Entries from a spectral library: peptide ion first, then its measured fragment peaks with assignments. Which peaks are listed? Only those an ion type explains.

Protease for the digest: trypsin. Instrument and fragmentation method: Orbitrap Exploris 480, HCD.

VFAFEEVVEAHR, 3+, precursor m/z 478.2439
102.055	6	immonium E
120.081	100	immonium F
175.119	14	y(1)
191.118	33	FA-CO internal
219.113	21	FA internal
219.149	50	a(2)
247.144	18	b(2)
249.123	5	FE-CO internal
259.093	5	EE internal
277.118	10	FE internal
312.178	6	y(2)
318.181	4	b(3)
348.156	6	AFE internal
383.214	16	y(3)
406.162	8	FEE internal
512.256	29	y(4)
558.276	4	y(9)^2
594.294	5	b(5)
611.325	42	y(5)
710.394	22	y(6)
723.330	4	b(6)
839.436	25	y(7)
968.480	23	y(8)
1115.543	5	y(9)
Assignment confidence: 99%

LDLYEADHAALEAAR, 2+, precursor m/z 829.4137
136.076	24	immonium Y
175.119	38	y(1)
229.117	37	b(2)
317.193	32	y(3)
342.202	61	b(3)
446.232	18	y(4)
505.258	14	b(4)
559.313	19	y(5)
577.277	20	y(11)^2
630.358	52	y(6)
658.817	43	y(12)^2
701.391	54	y(7)
715.360	51	y(13)^2
772.864	19	y(14)^2
820.394	35	parent-H2O^2
820.911	24	parent-NH3^2
838.453	72	y(8)
953.478	75	y(9)
957.416	21	b(8)
1024.515	100	y(10)
1028.474	24	b(9)
1099.495	17	b(10)
1153.565	89	y(11)
1316.614	35	y(12)
Assignment confidence: 99%

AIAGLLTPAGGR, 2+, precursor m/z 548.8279
157.133	100	a(2)
175.119	20	y(1)
185.128	52	b(2)
242.149	20	IAG internal
256.164	12	b(3)
313.187	34	b(4)
398.276	17	a(5)
426.270	18	b(5)
457.251	61	y(5)
558.299	70	y(6)
671.383	85	y(7)
784.467	18	y(8)
841.487	51	y(9)
912.525	81	y(10)
Assignment confidence: 99%

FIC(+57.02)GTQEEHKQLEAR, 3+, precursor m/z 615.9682
102.055	3	immonium E
120.081	56	immonium F
133.043	15	immonium C(cam)
175.119	6	y(1)
233.164	100	a(2)
246.155	17	y(2)
261.159	19	b(2)
319.107	4	C(+57.02)GT internal
375.200	4	y(3)
421.191	6	b(3)
488.284	5	y(4)
684.844	8	y(11)^2
713.357	35	y(12)^2
744.434	7	y(6)
784.367	11	y(13)-H2O^2
784.860	19	y(13)-NH3^2
793.371	99	y(13)^2
849.913	7	y(14)^2
881.491	8	y(7)
1010.536	5	y(8)
1340.603	4	b(11)-H2O
Assignment confidence: 99%